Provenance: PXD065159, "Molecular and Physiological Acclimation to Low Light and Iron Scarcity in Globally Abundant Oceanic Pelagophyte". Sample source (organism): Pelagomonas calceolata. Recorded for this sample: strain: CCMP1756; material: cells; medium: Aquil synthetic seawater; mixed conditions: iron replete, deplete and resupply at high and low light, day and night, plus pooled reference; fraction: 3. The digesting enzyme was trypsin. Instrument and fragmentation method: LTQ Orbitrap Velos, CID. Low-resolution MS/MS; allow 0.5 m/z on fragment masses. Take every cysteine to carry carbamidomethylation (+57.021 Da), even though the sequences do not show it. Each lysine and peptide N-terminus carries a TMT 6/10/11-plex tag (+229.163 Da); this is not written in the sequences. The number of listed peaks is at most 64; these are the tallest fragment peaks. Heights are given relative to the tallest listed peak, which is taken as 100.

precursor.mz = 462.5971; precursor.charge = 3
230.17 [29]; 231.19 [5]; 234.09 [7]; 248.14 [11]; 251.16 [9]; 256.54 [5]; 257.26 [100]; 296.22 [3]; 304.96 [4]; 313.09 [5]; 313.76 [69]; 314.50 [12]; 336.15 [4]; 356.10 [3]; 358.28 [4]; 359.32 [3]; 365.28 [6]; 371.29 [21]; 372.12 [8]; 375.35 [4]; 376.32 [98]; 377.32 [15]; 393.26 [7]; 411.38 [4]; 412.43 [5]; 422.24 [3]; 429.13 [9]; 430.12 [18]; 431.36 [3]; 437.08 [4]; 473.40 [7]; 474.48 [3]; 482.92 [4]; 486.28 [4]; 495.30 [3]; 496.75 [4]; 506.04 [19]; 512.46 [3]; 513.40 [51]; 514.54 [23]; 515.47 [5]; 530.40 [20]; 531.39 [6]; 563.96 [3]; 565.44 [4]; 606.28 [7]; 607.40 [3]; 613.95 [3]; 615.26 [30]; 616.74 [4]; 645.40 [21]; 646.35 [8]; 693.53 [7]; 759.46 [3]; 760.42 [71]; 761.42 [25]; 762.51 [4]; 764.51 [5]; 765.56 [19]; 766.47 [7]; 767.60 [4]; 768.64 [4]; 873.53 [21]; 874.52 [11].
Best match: GATADDIHK
Estimated confidence: 99%
Elemental formula: C54[13C]8H102N14[15N]2O19; Precursor mass error: -1.6 ppm; Cleavages seen: 6 of 8; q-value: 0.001; From protein: RRM domain-containing protein (PECAL_1P25770, A0A8J2S7C3); Precursor neutral mass: 1384.769 Da
Assigned peaks:
ion	m/z
b3^2+	230.17
y4^3+	248.14
y3^2+	313.76
y4^2+	371.29
y1	376.32
y1 isotope	377.32
y5^2+	429.13
b8^2+ or y7-H2O^2+	506.04
y2	513.40
y2 isotope	514.54
b4	530.40
b4 isotope	531.39
b5	645.40
b5 isotope	646.35
b6	760.42
b6 isotope	761.42
b7	873.53
b7 isotope	874.52